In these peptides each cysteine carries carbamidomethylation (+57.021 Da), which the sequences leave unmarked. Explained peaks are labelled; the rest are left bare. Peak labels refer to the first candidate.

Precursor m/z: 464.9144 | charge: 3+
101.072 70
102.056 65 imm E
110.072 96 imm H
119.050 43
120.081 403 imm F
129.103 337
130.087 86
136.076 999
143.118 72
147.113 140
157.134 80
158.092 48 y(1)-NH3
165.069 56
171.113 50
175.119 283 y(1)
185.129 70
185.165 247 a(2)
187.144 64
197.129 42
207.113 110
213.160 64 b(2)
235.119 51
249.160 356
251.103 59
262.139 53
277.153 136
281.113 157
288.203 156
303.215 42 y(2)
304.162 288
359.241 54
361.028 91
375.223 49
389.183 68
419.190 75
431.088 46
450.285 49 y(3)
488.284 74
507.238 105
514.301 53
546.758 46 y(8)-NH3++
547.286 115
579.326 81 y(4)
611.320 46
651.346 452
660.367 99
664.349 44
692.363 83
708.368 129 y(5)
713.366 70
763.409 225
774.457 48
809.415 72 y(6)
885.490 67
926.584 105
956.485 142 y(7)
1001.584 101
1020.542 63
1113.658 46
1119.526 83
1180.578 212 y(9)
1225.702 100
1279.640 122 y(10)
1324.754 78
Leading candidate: LVAH(+15.99)FTEEFKR
Probability correct: 0.70

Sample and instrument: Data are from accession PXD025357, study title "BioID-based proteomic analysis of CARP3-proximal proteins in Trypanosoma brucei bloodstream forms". Source species: Trypanosoma brucei. Recorded for this sample: material: cells; time: bloodstream form. Protein digestion was performed with trypsin. Analysis was carried out on Q Exactive. Processing: isotope clusters collapsed and converted to charge 1; other peaks left as measured.